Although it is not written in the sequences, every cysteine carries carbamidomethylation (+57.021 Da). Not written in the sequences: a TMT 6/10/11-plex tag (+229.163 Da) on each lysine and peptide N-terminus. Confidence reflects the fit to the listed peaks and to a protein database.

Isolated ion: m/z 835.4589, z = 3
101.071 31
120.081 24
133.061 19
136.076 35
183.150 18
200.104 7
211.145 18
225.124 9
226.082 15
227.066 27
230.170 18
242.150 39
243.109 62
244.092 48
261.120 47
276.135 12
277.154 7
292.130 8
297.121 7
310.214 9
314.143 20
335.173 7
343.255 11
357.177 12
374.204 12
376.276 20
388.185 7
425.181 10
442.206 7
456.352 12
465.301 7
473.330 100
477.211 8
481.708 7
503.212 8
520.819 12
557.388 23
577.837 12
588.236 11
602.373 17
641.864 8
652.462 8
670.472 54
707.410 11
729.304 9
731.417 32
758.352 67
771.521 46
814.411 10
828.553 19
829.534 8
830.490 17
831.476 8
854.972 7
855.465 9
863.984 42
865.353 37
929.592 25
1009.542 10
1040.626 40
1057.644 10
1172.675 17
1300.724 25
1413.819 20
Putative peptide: IITITGTQDQIQNAQYLLQN
How sure: 99%
Molecular formula: C107[13C]4H183N28[15N]O36; Matched intensity: 44%; Bond coverage: 12 of 19; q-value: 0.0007
What each peak is:
- 101.071: immonium Q
- 133.061: y1
- 136.076: immonium Y
- 230.170: whole tag
- 243.109: y2-H2O
- 244.092: y2-NH3
- 261.120: y2
- 343.255: b1
- 357.177: y3-NH3
- 374.204: y3
- 388.185: int. TGTQ
- 442.206: int. QNAQ
- 477.211: int. NAQY
- 557.388: b3
- 652.462: b4-H2O
- 670.472: b4
- 771.521: b5
- 929.592: b7
- 1040.626: b8-NH3
- 1057.644: b8
- 1172.675: b9
- 1300.724: b10
- 1413.819: b11

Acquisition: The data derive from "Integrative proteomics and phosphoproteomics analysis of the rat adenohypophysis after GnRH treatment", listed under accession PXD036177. The sample comes from Rattus norvegicus. The sample: material: adenohypophysis; multiplexed conditions: negative control and GnRH (gonadorelin) treated. The enzyme used for digestion was trypsin. The peptide ions were fragmented by HCD; the mass spectrometer was Q Exactive HF.